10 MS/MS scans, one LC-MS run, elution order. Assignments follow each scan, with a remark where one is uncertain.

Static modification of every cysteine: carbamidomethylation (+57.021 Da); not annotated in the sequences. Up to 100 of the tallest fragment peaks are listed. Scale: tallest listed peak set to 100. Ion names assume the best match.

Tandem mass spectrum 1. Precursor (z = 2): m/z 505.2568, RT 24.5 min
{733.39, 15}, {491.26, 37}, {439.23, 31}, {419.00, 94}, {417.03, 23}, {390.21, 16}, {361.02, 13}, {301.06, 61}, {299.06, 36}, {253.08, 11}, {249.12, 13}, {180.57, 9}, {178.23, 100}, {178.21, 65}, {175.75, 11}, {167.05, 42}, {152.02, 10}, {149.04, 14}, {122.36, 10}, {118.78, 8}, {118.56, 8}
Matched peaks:
390.21,y3
491.26,y4
733.39,y5
249.12,a2
Peptide matches:
1. EFK[GG]TTNR	strong
PTMs: a diglycine remnant of ubiquitin on K3 | Bonds covered: 3 of 6 | Residues the ladder does not order: E1-F2, T5-R7

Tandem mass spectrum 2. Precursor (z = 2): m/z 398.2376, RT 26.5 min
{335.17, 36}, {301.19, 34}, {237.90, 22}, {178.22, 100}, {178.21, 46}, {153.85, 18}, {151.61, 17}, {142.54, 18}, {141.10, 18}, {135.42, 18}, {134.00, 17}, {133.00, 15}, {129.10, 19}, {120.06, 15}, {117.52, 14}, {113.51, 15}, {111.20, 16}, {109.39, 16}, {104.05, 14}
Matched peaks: -
Peptide matches: no confident match

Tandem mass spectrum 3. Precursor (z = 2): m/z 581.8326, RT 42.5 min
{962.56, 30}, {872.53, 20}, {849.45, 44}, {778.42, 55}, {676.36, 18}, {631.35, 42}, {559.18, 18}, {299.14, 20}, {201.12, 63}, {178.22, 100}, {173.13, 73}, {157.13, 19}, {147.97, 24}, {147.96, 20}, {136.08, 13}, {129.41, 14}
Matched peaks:
631.35,y5
778.42,y6
849.45,y7
962.56,y8
201.12,b2
173.13,a2
Peptide matches:
1. TVIAFRAQEK	strong
PTMs: none | Bonds covered: 4 of 9 | Residues the ladder does not order: T1-V2, R6-K10

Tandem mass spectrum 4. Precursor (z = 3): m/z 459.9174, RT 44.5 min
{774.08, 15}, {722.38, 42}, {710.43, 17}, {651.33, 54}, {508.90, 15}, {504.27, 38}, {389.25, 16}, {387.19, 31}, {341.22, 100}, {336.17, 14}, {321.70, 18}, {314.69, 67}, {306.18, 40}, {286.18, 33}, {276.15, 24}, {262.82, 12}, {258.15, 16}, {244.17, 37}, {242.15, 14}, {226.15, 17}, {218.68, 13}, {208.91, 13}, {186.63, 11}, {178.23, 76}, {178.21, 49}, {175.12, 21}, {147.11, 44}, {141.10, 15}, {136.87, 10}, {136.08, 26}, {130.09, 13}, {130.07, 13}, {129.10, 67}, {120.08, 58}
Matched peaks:
147.11,y1
276.15,y2
504.27,y4
651.33,y5
722.38,y6
129.10,y1-H2O
130.09,y1-NH3
258.15,y2-H2O
387.19,y3-H2O
120.08,immonium F
Peptide matches:
1. K[GG]GDKLAFVEEK	moderate
2. KGDK[GG]LAFVEEK	very weak

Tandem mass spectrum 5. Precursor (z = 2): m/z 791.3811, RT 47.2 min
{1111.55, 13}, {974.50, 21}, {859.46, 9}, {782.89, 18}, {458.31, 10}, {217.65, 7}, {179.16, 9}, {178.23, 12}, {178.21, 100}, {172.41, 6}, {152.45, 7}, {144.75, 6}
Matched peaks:
974.50,y9
1111.55,y10
Peptide matches:
1. SYGYHINDDGSIIK	weak

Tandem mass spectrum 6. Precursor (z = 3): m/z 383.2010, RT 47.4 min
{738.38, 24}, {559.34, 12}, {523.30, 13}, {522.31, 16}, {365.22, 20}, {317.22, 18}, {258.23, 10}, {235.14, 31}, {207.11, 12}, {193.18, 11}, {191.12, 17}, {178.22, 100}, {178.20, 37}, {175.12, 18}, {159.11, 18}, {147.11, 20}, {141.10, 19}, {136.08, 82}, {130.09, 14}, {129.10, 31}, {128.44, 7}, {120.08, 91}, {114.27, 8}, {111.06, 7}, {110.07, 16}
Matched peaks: -
Peptide matches: unassigned

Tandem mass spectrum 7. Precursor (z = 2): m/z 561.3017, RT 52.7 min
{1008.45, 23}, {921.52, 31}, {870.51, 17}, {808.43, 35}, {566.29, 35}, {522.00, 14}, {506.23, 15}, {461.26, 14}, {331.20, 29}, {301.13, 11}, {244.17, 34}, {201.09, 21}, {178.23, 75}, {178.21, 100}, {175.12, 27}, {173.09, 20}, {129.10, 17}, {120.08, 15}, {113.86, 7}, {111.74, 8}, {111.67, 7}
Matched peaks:
175.12,y1
566.29,y4
808.43,y5
921.52,y6
461.26,y6^2
201.09,b2
173.09,a2
Peptide matches:
1. AELK[GG]DYLR	strong
PTMs: a diglycine remnant of ubiquitin on K4 | Bonds covered: 4 of 7 | Residues the ladder does not order: A1-E2, D5-L7

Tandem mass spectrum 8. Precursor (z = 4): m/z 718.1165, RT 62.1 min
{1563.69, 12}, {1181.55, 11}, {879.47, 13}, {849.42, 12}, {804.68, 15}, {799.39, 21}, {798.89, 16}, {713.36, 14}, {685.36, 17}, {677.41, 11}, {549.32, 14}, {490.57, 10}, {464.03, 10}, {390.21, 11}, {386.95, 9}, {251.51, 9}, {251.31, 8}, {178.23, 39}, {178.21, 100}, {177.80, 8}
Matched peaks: -
Peptide matches: not identified

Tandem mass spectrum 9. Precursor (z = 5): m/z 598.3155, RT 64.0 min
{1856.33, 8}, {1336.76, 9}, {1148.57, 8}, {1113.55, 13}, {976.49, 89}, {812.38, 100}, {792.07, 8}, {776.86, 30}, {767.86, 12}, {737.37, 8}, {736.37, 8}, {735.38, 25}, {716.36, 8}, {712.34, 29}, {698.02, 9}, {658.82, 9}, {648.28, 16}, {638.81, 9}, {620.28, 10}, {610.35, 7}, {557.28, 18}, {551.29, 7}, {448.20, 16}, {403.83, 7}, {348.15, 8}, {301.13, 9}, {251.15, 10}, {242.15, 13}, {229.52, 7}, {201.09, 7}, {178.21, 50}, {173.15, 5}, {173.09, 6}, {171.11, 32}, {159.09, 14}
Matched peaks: -
Peptide matches: none found

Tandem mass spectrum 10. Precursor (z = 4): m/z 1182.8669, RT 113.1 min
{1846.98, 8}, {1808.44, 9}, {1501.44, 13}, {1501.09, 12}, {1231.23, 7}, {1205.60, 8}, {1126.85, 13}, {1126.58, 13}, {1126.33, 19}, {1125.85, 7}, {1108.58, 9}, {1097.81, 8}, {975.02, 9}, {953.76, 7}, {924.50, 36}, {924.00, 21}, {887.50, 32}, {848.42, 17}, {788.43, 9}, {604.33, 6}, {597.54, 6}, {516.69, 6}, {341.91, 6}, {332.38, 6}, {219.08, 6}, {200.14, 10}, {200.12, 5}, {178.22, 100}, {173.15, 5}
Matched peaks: -
Peptide matches: not identified

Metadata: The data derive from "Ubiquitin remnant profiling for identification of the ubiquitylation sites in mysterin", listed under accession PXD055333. Derived from Homo sapiens. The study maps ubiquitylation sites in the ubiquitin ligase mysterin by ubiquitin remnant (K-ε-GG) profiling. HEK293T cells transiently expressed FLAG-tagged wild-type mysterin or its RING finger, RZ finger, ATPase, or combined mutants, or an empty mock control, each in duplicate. Experimental condition: strain: HEK293T; material: cells; genotype: mysterin RING finger mutant (H4014N) overexpression; extract: K-ε-GG ubiquitin remnant peptide enrichment. Digestion protease: trypsin. Acquisition details: instrument Orbitrap Fusion Lumos, fragmentation HCD.